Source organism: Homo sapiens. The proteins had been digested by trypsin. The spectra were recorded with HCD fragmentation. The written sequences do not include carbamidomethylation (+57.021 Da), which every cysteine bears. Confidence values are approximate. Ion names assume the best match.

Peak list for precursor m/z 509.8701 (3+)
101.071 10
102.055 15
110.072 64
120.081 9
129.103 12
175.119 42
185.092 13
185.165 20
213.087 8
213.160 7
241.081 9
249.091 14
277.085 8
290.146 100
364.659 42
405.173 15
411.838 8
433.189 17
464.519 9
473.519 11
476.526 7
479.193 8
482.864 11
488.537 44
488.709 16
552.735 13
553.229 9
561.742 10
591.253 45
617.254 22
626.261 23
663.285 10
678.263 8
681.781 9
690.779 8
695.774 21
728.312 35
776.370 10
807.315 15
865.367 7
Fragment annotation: {"175.12": "y1 +R", "290.15": "y2 +D", "405.17": "y3 +D", "591.25": "y4 +W", "728.31": "y5 +H", "364.66": "y5^2+", "865.37": "y6 +H", "433.19": "y6^2+", "561.74": "y8^2+ +EQ", "626.26": "y9^2+ +E", "690.78": "y10^2+ +E", "277.09": "b2 +M(+15.99)E", "488.71": "y7-NH3^2+", "552.74": "y8-H2O^2+", "553.23": "y8-NH3^2+", "617.25": "y9-H2O^2+", "681.78": "y10-H2O^2+", "213.09": "b2-CH4SO", "249.09": "a2", "488.54": "precursor-CH4SO^3+", "101.07": "imm. Q", "102.06": "imm. E", "110.07": "imm. H"}
Putative IDs:
#1 M(+15.99)EEEQHHWDDR (0.99)
Molecular formula: C62H86N20O24S
Theoretical neutral mass: 1526.5845 Da
Error: +2.6 ppm
Neutral mass: 1526.588 Da
Order not shown by the fragments: E4-Q5